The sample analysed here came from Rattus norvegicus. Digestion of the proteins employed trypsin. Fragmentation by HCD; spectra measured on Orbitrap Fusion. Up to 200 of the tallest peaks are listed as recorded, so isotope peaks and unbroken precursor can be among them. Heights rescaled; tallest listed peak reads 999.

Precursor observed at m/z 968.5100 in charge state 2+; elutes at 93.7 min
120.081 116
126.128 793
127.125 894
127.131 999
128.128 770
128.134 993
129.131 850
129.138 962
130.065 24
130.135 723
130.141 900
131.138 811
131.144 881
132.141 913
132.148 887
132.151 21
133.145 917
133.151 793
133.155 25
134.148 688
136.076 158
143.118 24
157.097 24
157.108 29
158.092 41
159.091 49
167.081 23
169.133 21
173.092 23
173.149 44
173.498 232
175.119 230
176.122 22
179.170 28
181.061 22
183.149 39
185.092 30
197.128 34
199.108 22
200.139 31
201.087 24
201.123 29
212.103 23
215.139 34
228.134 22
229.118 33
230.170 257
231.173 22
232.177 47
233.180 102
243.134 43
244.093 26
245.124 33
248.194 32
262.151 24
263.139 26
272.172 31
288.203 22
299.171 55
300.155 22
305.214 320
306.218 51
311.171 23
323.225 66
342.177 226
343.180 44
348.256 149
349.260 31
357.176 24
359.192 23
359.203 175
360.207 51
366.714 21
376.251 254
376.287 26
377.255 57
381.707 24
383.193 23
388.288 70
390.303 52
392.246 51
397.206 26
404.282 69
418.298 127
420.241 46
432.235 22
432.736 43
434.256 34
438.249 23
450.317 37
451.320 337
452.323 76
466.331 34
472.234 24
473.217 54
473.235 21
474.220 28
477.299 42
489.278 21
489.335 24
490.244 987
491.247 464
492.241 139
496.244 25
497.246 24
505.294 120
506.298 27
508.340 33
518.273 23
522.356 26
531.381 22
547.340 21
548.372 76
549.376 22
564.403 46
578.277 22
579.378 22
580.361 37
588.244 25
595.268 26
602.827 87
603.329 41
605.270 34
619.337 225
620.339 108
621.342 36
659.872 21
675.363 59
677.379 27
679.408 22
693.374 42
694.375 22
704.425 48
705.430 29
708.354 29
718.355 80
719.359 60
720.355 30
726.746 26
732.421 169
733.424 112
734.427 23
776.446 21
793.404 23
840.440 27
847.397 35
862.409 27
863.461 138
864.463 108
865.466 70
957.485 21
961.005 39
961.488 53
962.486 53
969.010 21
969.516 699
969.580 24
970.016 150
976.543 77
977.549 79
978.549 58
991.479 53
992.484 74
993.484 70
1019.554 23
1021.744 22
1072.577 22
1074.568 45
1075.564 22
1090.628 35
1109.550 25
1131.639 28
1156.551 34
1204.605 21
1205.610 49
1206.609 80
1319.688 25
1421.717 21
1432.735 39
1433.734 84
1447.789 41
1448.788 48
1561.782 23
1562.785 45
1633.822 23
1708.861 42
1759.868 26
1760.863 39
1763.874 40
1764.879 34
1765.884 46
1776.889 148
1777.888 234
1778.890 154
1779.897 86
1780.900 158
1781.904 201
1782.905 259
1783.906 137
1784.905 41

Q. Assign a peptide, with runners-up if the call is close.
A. [TMTpro]-AENIMLLELDMPSR (prob. 99%)

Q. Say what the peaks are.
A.
175.119 → y1+
262.151 → y2+
359.203 → y3+
490.244 → y4+
605.270 → y5+
718.355 → y6+
847.397 → y7+
1204.605 → y10+
376.251 → b1+
505.294 → b2+
619.337 → b3+
732.421 → b4+
863.461 → b5+
976.543 → b6+
157.108 → y1-H2O+
158.092 → y1-NH3+
245.124 → y2-NH3+
342.177 → y3-NH3+
472.234 → y4-H2O+
473.217 → y4-NH3+
588.244 → y5-NH3+
348.256 → a1+
477.299 → a2+
704.425 → a4+
357.176 → internal ENI
305.214 → cleaved tag
126.128 → reporter ion
127.125 → reporter ion
127.131 → reporter ion
128.128 → reporter ion
128.134 → reporter ion
129.131 → reporter ion
129.138 → reporter ion
130.135 → reporter ion
130.141 → reporter ion
131.138 → reporter ion
131.144 → reporter ion
132.141 → reporter ion
132.148 → reporter ion
132.151 → reporter ion
133.145 → reporter ion
133.151 → reporter ion
133.155 → reporter ion
134.148 → reporter ion
176.122 → y1+ isotope
306.218 → cleaved tag isotope
343.180 → y3-NH3+ isotope
349.260 → a1+ isotope
360.207 → y3+ isotope
377.255 → b1+ isotope
474.220 → y4-NH3+ isotope
491.247 → y4+ isotope
506.298 → b2+ isotope
620.339 → b3+ isotope
621.342 → b3+ 2nd isotope
705.430 → a4+ isotope
719.359 → y6+ isotope
720.355 → y6+ 2nd isotope
733.424 → b4+ isotope
734.427 → b4+ 2nd isotope
864.463 → b5+ isotope
865.466 → b5+ 2nd isotope
977.549 → b6+ isotope
978.549 → b6+ 2nd isotope

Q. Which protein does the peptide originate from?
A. Kinesin-like protein (Kif3b, A0ABK0LAF7), residues 657 to 670.